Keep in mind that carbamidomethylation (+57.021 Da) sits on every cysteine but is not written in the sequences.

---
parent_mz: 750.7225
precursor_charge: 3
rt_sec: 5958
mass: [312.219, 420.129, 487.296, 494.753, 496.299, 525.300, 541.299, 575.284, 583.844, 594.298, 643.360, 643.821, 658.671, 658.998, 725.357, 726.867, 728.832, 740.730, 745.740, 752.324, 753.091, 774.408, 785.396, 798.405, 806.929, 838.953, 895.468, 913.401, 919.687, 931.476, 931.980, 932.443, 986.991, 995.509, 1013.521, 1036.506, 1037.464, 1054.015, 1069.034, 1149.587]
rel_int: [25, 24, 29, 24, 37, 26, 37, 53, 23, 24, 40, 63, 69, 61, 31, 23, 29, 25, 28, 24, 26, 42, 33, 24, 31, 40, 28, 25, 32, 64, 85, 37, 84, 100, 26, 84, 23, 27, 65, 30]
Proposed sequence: IFQADIIYHLFDMFIAHR
Certainty: 50%
Lower-ranked matches: IFQADIIYHLFDMFLAHR (50%)
Measured neutral mass: 2249.146 Da
Peaks accounted for (best match): y4 (496.299), b5 (575.284), y5 (643.360), y10^2+ (643.821), y11^2+ (725.357), y6 (774.408), y15^2+ (931.476), y15^2+ 13C (931.980), y16-NH3^2+ (986.991), y16^2+ (995.509), y8 (1036.506), y17^2+ (1069.034), y9 (1149.587)

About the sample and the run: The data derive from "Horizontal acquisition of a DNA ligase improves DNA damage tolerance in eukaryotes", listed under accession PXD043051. The sample comes from Adineta vaga. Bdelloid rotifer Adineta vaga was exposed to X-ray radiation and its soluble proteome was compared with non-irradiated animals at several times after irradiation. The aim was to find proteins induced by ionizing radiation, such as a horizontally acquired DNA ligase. Sample details: material: whole animal soluble protein extract. Digest: trypsin. Instrument used: timsTOF Pro.